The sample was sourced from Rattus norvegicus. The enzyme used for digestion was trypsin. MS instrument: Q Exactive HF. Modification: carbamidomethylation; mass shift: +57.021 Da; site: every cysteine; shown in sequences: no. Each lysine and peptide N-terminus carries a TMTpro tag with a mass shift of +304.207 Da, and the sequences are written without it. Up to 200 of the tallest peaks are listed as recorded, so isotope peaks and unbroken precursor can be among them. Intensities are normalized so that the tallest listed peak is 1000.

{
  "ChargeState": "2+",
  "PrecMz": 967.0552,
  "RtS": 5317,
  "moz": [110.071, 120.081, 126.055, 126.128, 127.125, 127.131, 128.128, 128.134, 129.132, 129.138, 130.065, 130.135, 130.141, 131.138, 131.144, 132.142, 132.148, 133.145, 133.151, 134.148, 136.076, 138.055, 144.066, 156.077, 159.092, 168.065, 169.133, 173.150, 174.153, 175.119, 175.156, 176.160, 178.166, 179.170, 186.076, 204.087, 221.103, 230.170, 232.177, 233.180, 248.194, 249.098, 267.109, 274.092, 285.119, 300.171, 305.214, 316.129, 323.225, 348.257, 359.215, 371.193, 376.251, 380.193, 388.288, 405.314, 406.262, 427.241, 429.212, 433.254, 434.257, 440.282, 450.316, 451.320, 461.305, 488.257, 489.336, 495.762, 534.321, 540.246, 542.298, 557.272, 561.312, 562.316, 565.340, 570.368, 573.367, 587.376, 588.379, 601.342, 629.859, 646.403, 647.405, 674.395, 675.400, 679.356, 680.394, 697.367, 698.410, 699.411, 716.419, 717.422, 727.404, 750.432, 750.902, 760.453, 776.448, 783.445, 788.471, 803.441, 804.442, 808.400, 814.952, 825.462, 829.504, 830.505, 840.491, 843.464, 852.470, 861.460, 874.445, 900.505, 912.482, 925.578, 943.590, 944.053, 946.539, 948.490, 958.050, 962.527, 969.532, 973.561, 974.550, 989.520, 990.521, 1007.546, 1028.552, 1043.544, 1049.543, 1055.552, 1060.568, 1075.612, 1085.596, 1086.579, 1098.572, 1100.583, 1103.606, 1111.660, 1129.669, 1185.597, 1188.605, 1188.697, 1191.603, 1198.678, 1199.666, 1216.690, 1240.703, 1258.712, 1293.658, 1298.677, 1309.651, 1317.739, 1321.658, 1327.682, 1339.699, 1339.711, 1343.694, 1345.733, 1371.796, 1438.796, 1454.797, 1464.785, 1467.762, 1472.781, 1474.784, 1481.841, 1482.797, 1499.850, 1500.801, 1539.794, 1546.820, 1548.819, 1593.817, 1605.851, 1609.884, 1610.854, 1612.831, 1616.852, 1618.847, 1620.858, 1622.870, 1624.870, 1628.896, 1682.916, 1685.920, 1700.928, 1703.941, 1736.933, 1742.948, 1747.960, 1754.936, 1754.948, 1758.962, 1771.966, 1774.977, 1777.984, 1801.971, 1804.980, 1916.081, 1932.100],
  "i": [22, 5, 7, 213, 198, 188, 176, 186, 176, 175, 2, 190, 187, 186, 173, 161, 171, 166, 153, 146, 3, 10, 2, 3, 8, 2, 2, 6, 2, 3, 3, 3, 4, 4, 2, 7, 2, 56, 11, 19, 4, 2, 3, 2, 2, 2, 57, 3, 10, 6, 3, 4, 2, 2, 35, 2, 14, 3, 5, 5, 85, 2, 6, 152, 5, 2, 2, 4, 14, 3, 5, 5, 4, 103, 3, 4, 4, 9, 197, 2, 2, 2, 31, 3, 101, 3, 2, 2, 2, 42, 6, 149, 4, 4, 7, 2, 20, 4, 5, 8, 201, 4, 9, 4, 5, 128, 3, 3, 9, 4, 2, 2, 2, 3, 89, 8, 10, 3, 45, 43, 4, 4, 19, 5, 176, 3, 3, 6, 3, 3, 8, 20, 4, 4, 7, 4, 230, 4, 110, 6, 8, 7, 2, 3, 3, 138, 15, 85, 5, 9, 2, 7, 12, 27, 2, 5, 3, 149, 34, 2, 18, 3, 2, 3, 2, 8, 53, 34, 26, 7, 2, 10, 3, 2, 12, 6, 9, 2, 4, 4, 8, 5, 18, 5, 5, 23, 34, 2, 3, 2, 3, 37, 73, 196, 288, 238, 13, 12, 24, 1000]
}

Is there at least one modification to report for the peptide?
No.

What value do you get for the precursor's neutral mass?
From (m/z − 1.00728) × 2 we get 1932.096 Da.

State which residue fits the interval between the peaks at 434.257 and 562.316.
That is a gap of 128.059, so it matches glutamine (Q) (residue mass 128.059).

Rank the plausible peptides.
EQIEWLIEHK - 99%

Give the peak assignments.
{"110.071": "imm(H)", "126.128": "reporter ion", "127.125": "reporter ion", "127.131": "reporter ion", "128.128": "reporter ion", "128.134": "reporter ion", "129.132": "reporter ion", "129.138": "reporter ion", "130.135": "reporter ion", "130.141": "reporter ion", "131.138": "reporter ion", "131.144": "reporter ion", "132.142": "reporter ion", "132.148": "reporter ion", "133.145": "reporter ion", "133.151": "reporter ion", "134.148": "reporter ion", "159.092": "imm(W)", "249.098": "EH-H2O internal", "267.109": "EH internal", "300.171": "WL internal", "305.214": "cleaved tag", "316.129": "EW internal", "371.193": "QIE internal", "380.193": "IEH internal", "406.262": "a(1)", "429.212": "IEW internal", "434.257": "b(1)", "451.320": "y(1)", "534.321": "a(2)", "542.298": "IEWL internal", "557.272": "QIEW internal", "562.316": "b(2)", "565.340": "y(6)^2", "570.368": "y(2)-H2O", "588.379": "y(2)", "629.859": "y(7)^2", "647.405": "a(3)", "675.400": "b(3)", "699.411": "y(3)-H2O", "717.422": "y(3)", "750.432": "y(9)^2", "776.448": "a(4)", "804.442": "b(4)", "830.505": "y(4)", "925.578": "y(5)-H2O", "943.590": "y(5)", "958.050": "prec-H2O^2", "962.527": "a(5)", "990.521": "b(5)", "1075.612": "a(6)", "1085.596": "b(6)-H2O", "1086.579": "b(6)-NH3", "1103.606": "b(6)", "1111.660": "y(6)-H2O", "1129.669": "y(6)", "1188.697": "a(7)", "1198.678": "b(7)-H2O", "1199.666": "b(7)-NH3", "1216.690": "b(7)", "1240.703": "y(7)-H2O", "1258.712": "y(7)", "1317.739": "a(8)", "1345.733": "b(8)", "1371.796": "y(8)", "1454.797": "a(9)", "1464.785": "b(9)-H2O", "1481.841": "y(9)-H2O", "1482.797": "b(9)", "1499.850": "y(9)"}

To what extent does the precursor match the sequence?
The m/z should be 967.0556 in theory, so the error is -0.4 ppm.

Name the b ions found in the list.
b1, b2, b3, b4, b5, b6, b7, b8 and b9.